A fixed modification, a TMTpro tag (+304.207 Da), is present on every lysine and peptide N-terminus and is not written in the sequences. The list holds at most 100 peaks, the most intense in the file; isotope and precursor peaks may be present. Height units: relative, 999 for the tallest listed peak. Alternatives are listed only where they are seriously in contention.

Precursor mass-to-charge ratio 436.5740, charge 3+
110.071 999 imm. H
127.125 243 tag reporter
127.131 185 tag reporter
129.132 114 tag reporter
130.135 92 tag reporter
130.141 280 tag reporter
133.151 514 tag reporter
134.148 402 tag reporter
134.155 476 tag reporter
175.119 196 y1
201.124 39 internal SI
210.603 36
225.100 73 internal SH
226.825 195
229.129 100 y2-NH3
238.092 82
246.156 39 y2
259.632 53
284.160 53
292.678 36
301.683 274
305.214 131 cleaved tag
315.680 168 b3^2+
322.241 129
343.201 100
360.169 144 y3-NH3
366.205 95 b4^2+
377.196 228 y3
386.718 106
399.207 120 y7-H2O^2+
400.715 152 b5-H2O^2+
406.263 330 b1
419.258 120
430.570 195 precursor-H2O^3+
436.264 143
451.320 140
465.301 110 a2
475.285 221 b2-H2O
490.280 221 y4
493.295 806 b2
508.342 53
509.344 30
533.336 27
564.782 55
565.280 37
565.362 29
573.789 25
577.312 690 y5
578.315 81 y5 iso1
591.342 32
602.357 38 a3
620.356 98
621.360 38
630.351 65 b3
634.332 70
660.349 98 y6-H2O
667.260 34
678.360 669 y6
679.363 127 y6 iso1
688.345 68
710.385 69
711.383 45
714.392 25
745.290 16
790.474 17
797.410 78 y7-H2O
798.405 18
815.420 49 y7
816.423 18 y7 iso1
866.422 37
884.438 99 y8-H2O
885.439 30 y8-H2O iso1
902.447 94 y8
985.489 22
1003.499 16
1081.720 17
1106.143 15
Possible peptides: {"TSHTSIMAR": "firm"}
Monoisotopic mass: 1306.6988 Da
Explained intensity: 79%
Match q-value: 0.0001
Residues whose order the peaks leave open: none

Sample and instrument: The digesting enzyme was trypsin. Instrument of acquisition: Orbitrap Fusion Lumos.